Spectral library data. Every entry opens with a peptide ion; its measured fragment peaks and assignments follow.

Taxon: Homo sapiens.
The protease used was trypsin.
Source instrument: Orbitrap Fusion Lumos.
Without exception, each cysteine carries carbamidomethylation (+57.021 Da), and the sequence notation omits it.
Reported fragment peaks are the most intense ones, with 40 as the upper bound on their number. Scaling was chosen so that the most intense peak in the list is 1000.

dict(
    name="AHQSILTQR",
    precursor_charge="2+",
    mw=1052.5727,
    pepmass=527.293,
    mz=[110.071, 120.081, 129.102, 136.075, 136.086, 166.062, 175.118, 178.193, 181.108, 192.076, 209.102, 265.118, 303.177, 337.161, 338.182, 377.693, 404.225, 432.218, 474.255, 491.775, 509.776, 510.283, 517.307, 517.728, 518.293, 518.781, 519.270, 545.304, 630.390, 657.336, 673.365, 678.299, 679.803, 685.321, 717.424, 760.393, 761.384, 827.473, 828.460, 845.482],
    rel_int=[167, 42, 161, 137, 44, 62, 131, 62, 199, 181, 909, 86, 80, 179, 140, 80, 63, 65, 54, 268, 126, 65, 125, 53, 97, 136, 75, 78, 100, 51, 57, 48, 43, 48, 521, 130, 57, 80, 189, 1000],
    ann=["imm H", "", "", "", "", "", "y1", "", "a2", "", "b2", "", "y2", "b3", "", "", "y3", "", "", "y8(2+)", "", "", "y4", "", "precursor-18(2+)", "precursor-17(2+)", "b5-18", "", "y5", "", "", "", "", "", "y6", "", "", "y7-18", "y7-17", "y7"]
)
Est. probability: 0.99

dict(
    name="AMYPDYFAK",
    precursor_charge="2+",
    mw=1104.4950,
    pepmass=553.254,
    mz=[110.071, 120.081, 127.086, 129.102, 136.075, 147.113, 175.090, 199.180, 201.087, 203.085, 213.087, 218.150, 227.175, 233.165, 261.160, 267.116, 310.176, 365.218, 370.684, 376.151, 452.215, 495.224, 523.217, 528.281, 566.261, 594.258, 643.308, 650.311, 651.313, 658.285, 686.284, 740.360, 764.395, 792.458, 843.387, 844.389, 877.483, 878.480, 903.422, 957.472],
    rel_int=[49, 220, 512, 65, 916, 75, 554, 132, 52, 289, 85, 73, 100, 178, 38, 75, 42, 122, 220, 189, 53, 104, 109, 197, 61, 105, 158, 37, 71, 42, 37, 1000, 61, 49, 90, 222, 49, 94, 388, 44],
    ann=["", "imm F", "", "y1-18", "imm Y", "y1", "a2", "", "", "b2", "internal PD", "y2", "", "", "", "", "", "y3", "y6(2+)", "internal YPD", "y7(2+)", "", "internal PDYF", "y4", "", "internal PDYFA", "y5", "", "", "", "", "y6", "", "", "", "", "", "", "y7", ""]
)
Est. probability: 0.99

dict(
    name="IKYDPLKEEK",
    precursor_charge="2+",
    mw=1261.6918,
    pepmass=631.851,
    mz=[129.102, 130.086, 147.112, 157.133, 175.119, 185.128, 242.149, 242.186, 247.144, 258.144, 261.155, 276.155, 355.235, 377.166, 377.252, 387.240, 391.239, 405.249, 418.737, 483.291, 511.765, 520.280, 554.329, 562.282, 566.796, 567.362, 575.311, 623.335, 646.364, 743.430, 762.401, 836.463, 841.445, 858.458, 859.453, 909.449, 1005.517, 1021.516, 1022.520, 1133.545],
    rel_int=[1000, 46, 84, 43, 81, 49, 143, 95, 93, 47, 65, 58, 51, 74, 41, 78, 62, 163, 42, 93, 59, 40, 153, 99, 45, 141, 101, 76, 44, 342, 66, 94, 40, 76, 403, 65, 62, 338, 411, 74],
    ann=["y1-18", "y1-17", "y1", "", "", "", "", "b2", "", "y2-18", "", "y2", "", "", "a3", "b3-18", "", "b3", "", "", "", "b4", "", "", "y9-17(2+)", "", "y9(2+)", "precursor-17(2+)", "", "y6", "", "", "", "y7", "", "", "", "y8", "", ""]
)
Est. probability: 0.99

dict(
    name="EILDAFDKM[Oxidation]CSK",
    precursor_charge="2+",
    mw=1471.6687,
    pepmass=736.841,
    mz=[129.102, 147.112, 178.192, 197.128, 215.139, 229.117, 243.133, 273.135, 300.156, 383.229, 394.172, 477.204, 495.504, 501.721, 541.212, 583.784, 599.285, 615.780, 616.283, 631.350, 704.842, 720.339, 727.841, 728.335, 728.842, 784.332, 830.587, 867.399, 938.432, 1002.439, 1053.472, 1054.489, 1091.509, 1117.470, 1118.456, 1166.557, 1174.570, 1214.610, 1230.553, 1231.531],
    rel_int=[293, 234, 389, 152, 1000, 152, 574, 186, 175, 662, 138, 160, 139, 147, 154, 277, 163, 147, 201, 186, 253, 209, 171, 238, 361, 195, 138, 228, 169, 334, 260, 205, 154, 427, 278, 310, 222, 202, 311, 224],
    ann=["y1-18", "y1", "", "", "a2", "", "b2", "", "internal LDA", "", "y3", "", "", "y8(2+)", "y4", "", "", "y10(2+)", "y10(2+)+i", "", "precursor-64(2+)", "y6-64", "precursor-18(2+)", "precursor-17(2+)", "precursor-17(2+)+i", "y6", "", "y7-64", "", "y8", "y9-64", "", "", "y9", "", "y10-64", "", "", "y10", ""]
)
Est. probability: 0.99

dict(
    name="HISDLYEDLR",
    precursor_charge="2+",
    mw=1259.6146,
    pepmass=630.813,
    mz=[120.081, 129.102, 136.075, 147.113, 175.119, 178.134, 189.087, 216.098, 223.155, 251.150, 258.109, 267.150, 288.203, 290.162, 305.181, 315.163, 403.231, 453.211, 485.284, 566.292, 574.294, 621.810, 622.325, 627.356, 689.416, 695.334, 726.421, 760.458, 807.447, 808.420, 859.523, 923.444, 960.484, 966.443, 973.434, 992.455, 1010.240, 1010.480, 1074.616, 1123.566],
    rel_int=[125, 108, 49, 77, 146, 91, 53, 77, 969, 480, 38, 69, 640, 45, 40, 33, 46, 55, 40, 42, 40, 33, 34, 71, 60, 44, 42, 232, 39, 227, 105, 87, 62, 42, 109, 37, 49, 1000, 40, 281],
    ann=["", "", "imm Y", "", "y1", "", "", "", "a2", "b2", "", "", "y2", "", "", "", "y3", "b4", "", "b5", "", "precursor-18(2+)", "", "", "", "y5", "", "", "", "y6", "", "y7", "", "", "b8", "y8-18", "", "y8", "", "y9"]
)
Est. probability: 0.99